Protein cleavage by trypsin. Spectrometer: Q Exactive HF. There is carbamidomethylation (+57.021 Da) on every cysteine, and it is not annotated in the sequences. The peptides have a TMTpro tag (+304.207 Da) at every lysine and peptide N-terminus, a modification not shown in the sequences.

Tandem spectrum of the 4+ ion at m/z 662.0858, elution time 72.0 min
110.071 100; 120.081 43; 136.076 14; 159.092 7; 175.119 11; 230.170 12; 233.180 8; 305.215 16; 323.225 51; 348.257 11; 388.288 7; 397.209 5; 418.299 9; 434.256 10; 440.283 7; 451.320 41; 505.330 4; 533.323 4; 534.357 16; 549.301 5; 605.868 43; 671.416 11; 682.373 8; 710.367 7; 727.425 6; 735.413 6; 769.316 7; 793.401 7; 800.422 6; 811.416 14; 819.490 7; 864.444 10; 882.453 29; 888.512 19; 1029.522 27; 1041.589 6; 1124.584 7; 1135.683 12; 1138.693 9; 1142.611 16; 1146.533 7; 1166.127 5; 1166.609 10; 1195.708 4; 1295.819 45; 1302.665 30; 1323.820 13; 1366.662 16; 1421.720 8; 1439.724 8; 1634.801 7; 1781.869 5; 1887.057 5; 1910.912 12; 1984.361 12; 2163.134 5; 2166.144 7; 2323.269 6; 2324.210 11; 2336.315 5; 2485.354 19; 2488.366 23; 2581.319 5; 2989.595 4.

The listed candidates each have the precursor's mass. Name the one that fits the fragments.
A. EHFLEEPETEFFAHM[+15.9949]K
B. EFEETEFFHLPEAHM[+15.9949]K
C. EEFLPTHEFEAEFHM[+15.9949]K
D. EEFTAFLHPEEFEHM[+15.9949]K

Option D: EEFTAFLHPEEFEHM[+15.9949]K.

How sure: almost certain, 99%
Peak labels: 110.071 immonium H, 120.081 immonium F, 305.215 whole tag, 434.256 b1, 451.320 y1, 534.357 y2-CH4SO, 671.416 y3-CH4SO, 682.373 a3, 710.367 b3, 735.413 y3, 769.316 int PEEFEH, 793.401 b4-H2O, 811.416 b4, 882.453 b5, 1029.522 b6, 1124.584 b7-H2O, 1142.611 b7, 1302.665 y8-CH4SO, 1366.662 y8, 1439.724 y9-CH4SO, 1634.801 b11, 1781.869 b12, 1910.912 b13